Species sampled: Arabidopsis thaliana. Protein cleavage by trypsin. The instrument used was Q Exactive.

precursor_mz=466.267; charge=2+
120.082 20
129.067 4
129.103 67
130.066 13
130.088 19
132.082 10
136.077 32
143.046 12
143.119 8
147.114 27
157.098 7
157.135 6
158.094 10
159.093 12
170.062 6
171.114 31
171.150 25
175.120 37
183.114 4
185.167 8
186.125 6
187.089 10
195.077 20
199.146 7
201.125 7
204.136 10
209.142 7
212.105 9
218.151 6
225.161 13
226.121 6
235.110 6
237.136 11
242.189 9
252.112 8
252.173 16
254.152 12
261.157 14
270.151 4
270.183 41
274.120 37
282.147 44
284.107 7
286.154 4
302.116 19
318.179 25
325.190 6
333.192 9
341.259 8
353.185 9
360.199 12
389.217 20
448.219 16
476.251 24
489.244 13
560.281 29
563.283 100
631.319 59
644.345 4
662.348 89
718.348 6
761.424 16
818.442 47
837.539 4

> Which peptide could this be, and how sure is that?
LGVVSSAGGGK
Certainty: very strong, 99%

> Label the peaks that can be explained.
[(129.07, "int. AG"), (129.10, "y1-H2O"), (130.09, "y1-NH3"), (143.12, "a2"), (147.11, "y1"), (157.10, "int. GV"), (171.11, "b2"), (171.15, "int. VV-CO"), (186.13, "y2-H2O"), (199.15, "int. VV"), (204.14, "y2"), (242.19, "a3"), (252.17, "b3-H2O"), (261.16, "y3"), (270.18, "b3"), (282.15, "y7 2+"), (318.18, "y4"), (389.22, "y5"), (476.25, "y6"), (563.28, "y7"), (644.35, "y8-H2O"), (662.35, "y8"), (761.42, "y9"), (818.44, "y10")]

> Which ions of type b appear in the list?
b2 and b3.

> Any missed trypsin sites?
Missed cleavages: none.

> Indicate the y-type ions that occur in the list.
y1, y2, y3, y4, y5, y6, y7, y8, y9 and y10.

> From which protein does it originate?
Dipeptidyl peptidase IV-like protein (MOP9.8, Q9FNF6), residues 255 to 265 (not unique: other genes encoding it, 3).